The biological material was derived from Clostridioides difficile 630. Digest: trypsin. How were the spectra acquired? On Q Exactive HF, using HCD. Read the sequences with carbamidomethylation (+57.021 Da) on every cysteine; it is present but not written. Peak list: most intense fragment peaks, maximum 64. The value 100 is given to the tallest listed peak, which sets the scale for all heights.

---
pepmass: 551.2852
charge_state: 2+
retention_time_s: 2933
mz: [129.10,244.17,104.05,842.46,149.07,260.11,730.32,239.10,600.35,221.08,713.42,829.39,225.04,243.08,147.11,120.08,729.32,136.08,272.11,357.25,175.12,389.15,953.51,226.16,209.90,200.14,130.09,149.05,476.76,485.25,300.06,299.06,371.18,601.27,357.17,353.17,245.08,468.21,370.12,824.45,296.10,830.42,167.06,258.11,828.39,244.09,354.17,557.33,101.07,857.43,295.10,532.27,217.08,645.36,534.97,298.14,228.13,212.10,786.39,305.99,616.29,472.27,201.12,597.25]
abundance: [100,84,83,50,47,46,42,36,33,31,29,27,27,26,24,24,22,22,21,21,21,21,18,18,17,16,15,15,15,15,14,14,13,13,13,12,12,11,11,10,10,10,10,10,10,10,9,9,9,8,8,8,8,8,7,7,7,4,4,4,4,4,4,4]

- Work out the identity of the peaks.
  147.11 is y1 +K | 244.17 is y2 +P | 357.25 is y3 +L | 472.27 is y4 +D | 713.42 is y7 +LGA | 842.46 is y8 +E | 260.11 is b2 +MQ | 389.15 is b3 +E | 129.10 is y1-H2O | 130.09 is y1-NH3 | 226.16 is y2-H2O | 824.45 is y8-H2O | 953.51 is y9-NH3 | 476.76 is y9-H2O^2+ | 243.08 is b2-NH3 | 244.09 is int(GAD) | 101.07 is Imm-Q | 104.05 is Imm-M

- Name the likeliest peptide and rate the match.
  MQELGADLPK, 99%